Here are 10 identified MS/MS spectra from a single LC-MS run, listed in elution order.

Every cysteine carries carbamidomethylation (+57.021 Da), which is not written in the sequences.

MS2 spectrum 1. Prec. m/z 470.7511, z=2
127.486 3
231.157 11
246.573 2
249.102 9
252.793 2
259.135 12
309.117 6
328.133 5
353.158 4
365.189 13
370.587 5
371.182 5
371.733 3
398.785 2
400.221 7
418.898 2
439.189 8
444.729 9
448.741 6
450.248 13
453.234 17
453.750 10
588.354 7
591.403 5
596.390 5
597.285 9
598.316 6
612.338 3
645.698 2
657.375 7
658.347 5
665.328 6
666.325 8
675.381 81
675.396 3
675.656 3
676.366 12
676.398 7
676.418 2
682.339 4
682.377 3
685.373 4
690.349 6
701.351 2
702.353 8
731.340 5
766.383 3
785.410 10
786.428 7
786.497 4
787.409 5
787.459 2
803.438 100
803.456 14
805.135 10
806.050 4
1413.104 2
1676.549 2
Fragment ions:
  588.354 y5
  675.381 y6
  803.438 y7
  353.158 b3
  665.328 b6
  766.383 b7
  259.135 y2-NH3
  657.375 y6-H2O
  658.347 y6-NH3
  249.102 b2-NH3
  400.221 internal SQAI
Best candidate: HQSQAITR - near certain, 99%
Chemical formula: C38H65N15O13
Error: -1.0 ppm
Bond coverage: 5 of 7
Observed mass: 939.488 Da
Stretches of unproven order: Q4-I6

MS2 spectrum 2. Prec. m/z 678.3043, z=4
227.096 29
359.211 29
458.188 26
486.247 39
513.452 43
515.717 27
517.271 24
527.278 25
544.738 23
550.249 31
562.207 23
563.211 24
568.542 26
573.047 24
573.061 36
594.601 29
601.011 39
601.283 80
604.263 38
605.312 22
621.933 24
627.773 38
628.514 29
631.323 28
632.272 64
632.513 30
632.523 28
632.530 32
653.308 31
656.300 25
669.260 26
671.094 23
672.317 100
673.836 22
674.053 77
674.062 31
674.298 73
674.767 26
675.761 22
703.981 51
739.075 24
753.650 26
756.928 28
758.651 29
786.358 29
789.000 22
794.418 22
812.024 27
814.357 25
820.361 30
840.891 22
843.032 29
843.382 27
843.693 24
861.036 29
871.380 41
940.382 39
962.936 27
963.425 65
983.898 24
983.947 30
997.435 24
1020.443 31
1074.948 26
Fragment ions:
  486.247 y4
  601.283 y5
  672.317 y6
  786.358 y7
  515.717 y9++
  940.382 y16++
  983.898 y17++
  632.272 y22++++
  673.836 b12++
  840.891 b15++
  962.936 b17++
  703.981 b19+++
  674.053 p-NH3++++
  632.523 y22++++ isotope
  674.298 p-NH3++++ isotope
Best candidate: LAPHEPVSSYQHNYGEDNADAHMK - very likely, 90%
Chemical formula: C116H168N34O40S
Error: +0.1 ppm
Bond coverage: 9 of 23
Observed mass: 2709.188 Da
Stretches of unproven order: L1-A2, P3-V7, S9-H12, N13-G15, E16-D17, A21-K24

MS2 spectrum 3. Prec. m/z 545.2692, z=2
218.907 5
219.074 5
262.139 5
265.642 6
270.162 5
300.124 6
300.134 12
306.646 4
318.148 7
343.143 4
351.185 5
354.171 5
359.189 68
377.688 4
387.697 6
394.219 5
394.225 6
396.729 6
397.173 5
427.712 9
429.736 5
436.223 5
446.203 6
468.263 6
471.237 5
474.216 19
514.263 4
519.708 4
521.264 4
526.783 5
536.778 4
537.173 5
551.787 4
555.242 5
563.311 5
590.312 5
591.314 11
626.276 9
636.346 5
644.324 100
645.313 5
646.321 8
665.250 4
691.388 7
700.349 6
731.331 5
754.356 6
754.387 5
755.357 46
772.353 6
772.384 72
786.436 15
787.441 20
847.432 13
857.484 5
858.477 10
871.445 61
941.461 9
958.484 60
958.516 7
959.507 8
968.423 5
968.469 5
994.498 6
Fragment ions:
  262.139 y2
  359.189 y3
  474.216 y4
  644.324 y6
  772.384 y7
  871.445 y8
  436.223 y8++
  958.484 y9
  219.074 b2
  318.148 b3
  446.203 b4
  731.331 b7
  754.387 y7-H2O
  755.357 y7-NH3
  377.688 y7-H2O++
  427.712 y8-NH3++
  941.461 y9-NH3
  471.237 y9-NH3++
  300.134 b3-H2O
Best candidate: MSVQGLDPDK - near certain, 99%
Chemical formula: C45H76N12O17S
Error: +6.1 ppm
Bond coverage: 7 of 9
Observed mass: 1088.524 Da
Stretches of unproven order: G5-L6, D9-K10

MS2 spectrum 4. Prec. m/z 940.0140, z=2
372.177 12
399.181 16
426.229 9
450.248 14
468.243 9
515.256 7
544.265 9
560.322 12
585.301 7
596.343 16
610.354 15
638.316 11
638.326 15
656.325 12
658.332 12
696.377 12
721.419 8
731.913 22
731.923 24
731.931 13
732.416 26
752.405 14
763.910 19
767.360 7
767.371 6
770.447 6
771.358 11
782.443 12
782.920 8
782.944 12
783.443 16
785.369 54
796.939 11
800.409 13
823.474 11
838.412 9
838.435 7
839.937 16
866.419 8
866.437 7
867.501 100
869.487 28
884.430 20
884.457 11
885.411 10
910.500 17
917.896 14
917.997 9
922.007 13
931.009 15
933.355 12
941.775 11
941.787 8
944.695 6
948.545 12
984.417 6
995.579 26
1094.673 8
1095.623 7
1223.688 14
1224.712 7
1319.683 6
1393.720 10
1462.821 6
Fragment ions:
  770.447 y7
  867.501 y8
  995.579 y9
  1094.673 y10
  1223.688 y11
  1462.821 y14
  731.913 y14++
  782.443 y15++
  656.325 b7
  785.369 b8
  884.430 b9
  399.181 b4-H2O
  638.316 b7-H2O
  767.360 b8-H2O
  866.419 b9-H2O
  931.009 p-H2O++
  468.243 internal PAAEV
  596.343 internal PAAEVK
  732.416 y14++ isotope
  782.944 y15++ isotope
  783.443 y15++ 2nd isotope
Best candidate: SIDTPAAEVKPPVQTTPK - very likely, 90%
Chemical formula: C83H139N21O28
Error: +1.9 ppm
Bond coverage: 7 of 17
Observed mass: 1878.013 Da
Stretches of unproven order: S1-D3, P5-A7, P12-K18

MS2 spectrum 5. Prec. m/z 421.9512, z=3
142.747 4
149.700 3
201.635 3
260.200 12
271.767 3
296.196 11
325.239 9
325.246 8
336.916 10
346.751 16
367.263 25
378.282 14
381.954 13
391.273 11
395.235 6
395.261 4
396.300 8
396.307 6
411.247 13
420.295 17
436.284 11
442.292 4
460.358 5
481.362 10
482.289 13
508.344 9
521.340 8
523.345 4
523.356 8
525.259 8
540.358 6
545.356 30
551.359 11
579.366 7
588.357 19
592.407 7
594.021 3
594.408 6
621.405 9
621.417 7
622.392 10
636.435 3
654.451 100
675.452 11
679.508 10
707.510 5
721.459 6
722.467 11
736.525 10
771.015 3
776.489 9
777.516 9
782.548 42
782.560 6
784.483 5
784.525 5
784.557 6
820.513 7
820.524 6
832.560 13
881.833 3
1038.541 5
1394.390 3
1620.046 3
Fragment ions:
  260.200 y2
  654.451 y6
  782.548 y7
  540.358 y10++
  482.289 b5
  296.196 internal PVV
  395.261 internal PVVV
  508.344 internal PVVVL
  521.340 internal PVKPV
Best candidate: AITPVKPVVVLK - very likely, 90%
Chemical formula: C61H110N14O14
Error: -0.7 ppm
Bond coverage: 4 of 11
Observed mass: 1262.832 Da
Stretches of unproven order: A1-I2, T3-V5, P7-V10, L11-K12

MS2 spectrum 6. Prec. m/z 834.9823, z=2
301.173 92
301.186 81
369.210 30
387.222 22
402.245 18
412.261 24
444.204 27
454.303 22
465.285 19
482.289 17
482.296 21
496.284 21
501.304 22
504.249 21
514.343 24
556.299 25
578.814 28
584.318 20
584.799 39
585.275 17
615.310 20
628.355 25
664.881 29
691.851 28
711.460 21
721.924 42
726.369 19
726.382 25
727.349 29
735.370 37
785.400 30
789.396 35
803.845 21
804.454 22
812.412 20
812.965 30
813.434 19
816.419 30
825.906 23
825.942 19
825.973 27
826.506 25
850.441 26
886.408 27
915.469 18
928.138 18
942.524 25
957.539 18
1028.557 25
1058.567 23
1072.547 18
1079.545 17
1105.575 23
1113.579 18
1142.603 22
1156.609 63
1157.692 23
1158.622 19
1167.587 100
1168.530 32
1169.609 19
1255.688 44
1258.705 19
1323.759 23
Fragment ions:
  301.186 y3
  826.506 y8
  664.881 y13++
  412.261 b4
  1156.609 b11
  578.814 b11++
  1255.688 b12
  628.355 b12++
  496.284 b5-NH3
  825.973 p-H2O++
Best candidate: LNLATSKDDVVVIPGK - very likely, 90%
Chemical formula: C74H129N19O24
Error: +2.6 ppm
Bond coverage: 6 of 15
Observed mass: 1667.950 Da
Stretches of unproven order: L1-L3, T5-D8, D9-V11, P14-K16

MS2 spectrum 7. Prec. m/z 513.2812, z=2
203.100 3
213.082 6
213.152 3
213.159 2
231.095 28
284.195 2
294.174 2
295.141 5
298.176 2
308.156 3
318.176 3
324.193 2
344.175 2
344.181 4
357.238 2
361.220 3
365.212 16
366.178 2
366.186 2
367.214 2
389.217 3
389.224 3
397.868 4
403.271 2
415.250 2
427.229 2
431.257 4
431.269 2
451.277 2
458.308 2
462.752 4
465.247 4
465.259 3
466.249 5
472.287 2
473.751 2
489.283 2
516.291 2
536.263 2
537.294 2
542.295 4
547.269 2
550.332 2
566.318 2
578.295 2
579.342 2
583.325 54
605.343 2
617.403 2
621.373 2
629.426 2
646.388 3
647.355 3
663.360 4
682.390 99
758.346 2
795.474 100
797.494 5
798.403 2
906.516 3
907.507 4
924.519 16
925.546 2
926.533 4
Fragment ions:
  365.212 y3
  583.325 y5
  682.390 y6
  795.474 y7
  924.519 y8
  231.095 b2
  344.181 b3
  906.516 y8-H2O
  907.507 y8-NH3
  203.100 a2
  213.159 internal IV
  284.195 internal IVA
  295.141 internal FF
  366.178 internal AFF
  465.247 internal VAFF
Best candidate: TEIVAFFAK - very likely, 90%
Chemical formula: C50H76N10O13
Error: -11.2 ppm
Bond coverage: 5 of 8
Observed mass: 1024.548 Da
Stretches of unproven order: A5-F6, F7-K9

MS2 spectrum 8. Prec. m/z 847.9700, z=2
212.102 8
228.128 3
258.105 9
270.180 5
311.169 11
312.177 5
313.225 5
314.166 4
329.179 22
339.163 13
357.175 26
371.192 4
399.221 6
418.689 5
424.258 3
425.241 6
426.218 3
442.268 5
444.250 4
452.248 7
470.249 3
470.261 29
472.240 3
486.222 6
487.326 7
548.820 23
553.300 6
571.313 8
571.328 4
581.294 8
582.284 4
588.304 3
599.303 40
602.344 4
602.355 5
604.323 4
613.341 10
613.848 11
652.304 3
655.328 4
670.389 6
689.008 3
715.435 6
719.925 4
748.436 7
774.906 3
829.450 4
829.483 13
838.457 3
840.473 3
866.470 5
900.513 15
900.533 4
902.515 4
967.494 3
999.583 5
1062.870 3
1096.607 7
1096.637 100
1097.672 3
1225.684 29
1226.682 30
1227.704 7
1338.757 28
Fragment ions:
  487.326 y4
  602.355 y5
  715.435 y6
  829.483 y7
  900.513 y8
  999.583 y9
  1096.637 y10
  548.820 y10++
  1225.684 y11
  613.341 y11++
  1338.757 y12
  258.105 b3
  357.175 b4
  470.261 b5
  599.303 b6
  866.470 b9
  339.163 b4-H2O
  452.248 b5-H2O
  581.294 b6-H2O
  329.179 a4
  442.268 a5
  270.180 internal GVI
  399.221 internal GVIE
  613.848 y11++ isotope
  1226.682 y11 isotope
Best candidate: EAGVIEPVANIDNIIK - near certain, 99%
Chemical formula: C75H127N19O25
Error: +0.2 ppm
Bond coverage: 10 of 15
Observed mass: 1693.925 Da
Stretches of unproven order: E1-G3, N13-K16

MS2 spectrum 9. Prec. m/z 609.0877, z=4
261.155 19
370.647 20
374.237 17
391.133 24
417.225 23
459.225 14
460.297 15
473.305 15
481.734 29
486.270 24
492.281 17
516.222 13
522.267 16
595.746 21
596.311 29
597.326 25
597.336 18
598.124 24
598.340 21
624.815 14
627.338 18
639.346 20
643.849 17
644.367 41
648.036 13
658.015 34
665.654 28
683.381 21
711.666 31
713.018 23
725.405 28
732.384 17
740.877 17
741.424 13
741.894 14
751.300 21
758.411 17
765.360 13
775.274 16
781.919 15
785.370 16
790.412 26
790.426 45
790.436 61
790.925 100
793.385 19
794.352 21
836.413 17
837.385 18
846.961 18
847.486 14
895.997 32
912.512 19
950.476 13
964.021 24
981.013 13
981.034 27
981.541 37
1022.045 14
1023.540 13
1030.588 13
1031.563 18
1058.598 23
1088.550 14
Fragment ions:
  460.297 y4
  1058.598 y9
  683.381 y12++
  740.877 y13++
  790.426 y14++
  846.961 y15++
  597.336 y16+++
  981.034 y18++
  261.155 b2
  374.237 b3
  473.305 b4
  644.367 b6
  741.424 b7
  912.512 y8-NH3
  639.346 y11-NH3++
  732.384 y13-NH3++
  781.919 y14-NH3++
  1022.045 y19-NH3++
  627.338 b6-NH3
  981.541 y18++ isotope
Best candidate: IFLVGNPIVDAVHENIEIANKK - very likely, 90%
Chemical formula: C111H181N29O32
Error: -8.6 ppm
Bond coverage: 10 of 21
Observed mass: 2432.322 Da
Stretches of unproven order: I1-F2, G5-N6, A11-H13, E14-I18, A19-K22

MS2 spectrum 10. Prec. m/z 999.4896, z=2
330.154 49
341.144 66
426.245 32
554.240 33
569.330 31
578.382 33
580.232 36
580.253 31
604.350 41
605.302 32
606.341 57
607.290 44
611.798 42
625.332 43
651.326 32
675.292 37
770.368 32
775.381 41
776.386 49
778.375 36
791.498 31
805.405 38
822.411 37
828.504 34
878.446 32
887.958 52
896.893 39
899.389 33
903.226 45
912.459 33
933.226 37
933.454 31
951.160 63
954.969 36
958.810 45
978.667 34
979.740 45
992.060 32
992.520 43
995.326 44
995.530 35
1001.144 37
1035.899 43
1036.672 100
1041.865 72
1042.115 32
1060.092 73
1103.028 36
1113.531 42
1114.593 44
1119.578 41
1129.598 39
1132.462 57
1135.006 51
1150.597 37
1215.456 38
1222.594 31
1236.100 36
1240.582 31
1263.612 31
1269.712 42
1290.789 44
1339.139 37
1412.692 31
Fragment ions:
  580.253 y4
  776.386 y6
  1263.612 y11
  606.341 b5
  822.411 b7
  1222.594 b11
  933.454 b8-H2O
Best candidate: MFTLIESEGLTPVSWCK - very likely, 90%
Chemical formula: C90H140N20O27S2
Error: +0.4 ppm
Bond coverage: 5 of 16
Observed mass: 1996.965 Da
Stretches of unproven order: M1-I5, E8-T11, P12-V13, S14-K17

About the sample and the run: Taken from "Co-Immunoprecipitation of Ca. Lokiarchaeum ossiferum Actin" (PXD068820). The material is from Candidatus Lokiarchaeum ossiferum. Recorded for this sample: material: formaldehyde-crosslinked cell lysate; treatment: anti-Lokiactin antibody pull-down; extract: immunoprecipitation, on-bead digest. enzyme=trypsin. For these measurements the instrument was timsTOF HT.